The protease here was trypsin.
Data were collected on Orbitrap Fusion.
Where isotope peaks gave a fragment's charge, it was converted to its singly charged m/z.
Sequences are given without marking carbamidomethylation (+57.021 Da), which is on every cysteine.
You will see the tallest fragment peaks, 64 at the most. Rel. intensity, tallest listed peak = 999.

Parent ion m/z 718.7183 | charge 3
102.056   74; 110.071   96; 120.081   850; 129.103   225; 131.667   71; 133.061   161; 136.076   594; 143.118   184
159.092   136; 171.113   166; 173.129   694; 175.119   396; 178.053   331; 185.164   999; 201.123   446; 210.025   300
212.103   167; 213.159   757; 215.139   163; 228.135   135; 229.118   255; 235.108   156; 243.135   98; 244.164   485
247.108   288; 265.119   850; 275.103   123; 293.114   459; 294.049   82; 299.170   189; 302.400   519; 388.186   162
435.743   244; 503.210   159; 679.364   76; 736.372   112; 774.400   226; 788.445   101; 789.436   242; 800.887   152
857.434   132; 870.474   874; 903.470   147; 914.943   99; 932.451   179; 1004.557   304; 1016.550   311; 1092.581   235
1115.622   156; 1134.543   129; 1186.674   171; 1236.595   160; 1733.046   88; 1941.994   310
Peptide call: LVLDLETNGTLDPEEAIRR [highly likely]
Modified residues: none | Elemental formula: C92H156N26O33 | Calculated monoisotopic mass: 2153.1328 Da | Error: +0.1 ppm | Bond coverage: 7 of 18 | Stretches of unproven order: L1-V2, T7-D12, P13-R18
Annotated peaks:
ion	m/z
immonium E	102.06
y1	175.12
a2	185.16
b2	213.16
y7++	435.74
y13++	736.37
y14++	800.89
y15++	857.43
y7	870.47
y16++	914.94
y17	1941.99